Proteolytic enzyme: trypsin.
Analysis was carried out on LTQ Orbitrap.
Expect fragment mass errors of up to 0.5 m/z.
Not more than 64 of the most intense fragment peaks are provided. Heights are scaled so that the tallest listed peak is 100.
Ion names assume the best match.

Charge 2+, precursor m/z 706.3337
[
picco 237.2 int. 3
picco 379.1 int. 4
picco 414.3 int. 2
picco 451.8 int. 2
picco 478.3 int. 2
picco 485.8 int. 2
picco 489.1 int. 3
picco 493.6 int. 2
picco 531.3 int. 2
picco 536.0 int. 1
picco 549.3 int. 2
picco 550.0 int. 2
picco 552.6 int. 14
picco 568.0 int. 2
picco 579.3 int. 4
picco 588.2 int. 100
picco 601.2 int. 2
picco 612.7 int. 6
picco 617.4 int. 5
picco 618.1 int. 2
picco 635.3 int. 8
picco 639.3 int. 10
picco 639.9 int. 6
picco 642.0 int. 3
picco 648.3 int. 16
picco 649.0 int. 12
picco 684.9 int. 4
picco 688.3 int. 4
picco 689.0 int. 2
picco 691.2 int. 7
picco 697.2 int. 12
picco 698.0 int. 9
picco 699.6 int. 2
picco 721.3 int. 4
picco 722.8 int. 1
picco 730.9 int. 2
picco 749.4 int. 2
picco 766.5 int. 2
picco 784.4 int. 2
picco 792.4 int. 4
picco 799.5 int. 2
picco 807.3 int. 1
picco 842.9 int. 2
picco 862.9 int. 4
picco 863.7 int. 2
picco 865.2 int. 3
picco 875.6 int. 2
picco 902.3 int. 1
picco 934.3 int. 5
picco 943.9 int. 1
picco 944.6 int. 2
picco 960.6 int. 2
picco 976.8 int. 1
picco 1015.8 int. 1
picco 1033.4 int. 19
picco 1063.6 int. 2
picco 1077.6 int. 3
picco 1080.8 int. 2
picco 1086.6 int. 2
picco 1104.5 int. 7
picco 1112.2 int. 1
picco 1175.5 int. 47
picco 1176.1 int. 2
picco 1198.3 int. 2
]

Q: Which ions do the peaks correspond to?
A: 1175.5 = b14+ | 1033.4 = b12+ | 697.2 = prec-H2O++ | 691.2 = y8+ | 1104.5 = b13+ | 934.3 = b11+ | 792.4 = b9+ | 379.1 = y4+ | 721.3 = b8+ | 237.2 = y2+ | 1077.6 = b14-H3PO4+

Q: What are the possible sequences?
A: AAAGT[Phospho]PTAAAAVAAFA (probable)

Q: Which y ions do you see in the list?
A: y2, y4 and y8.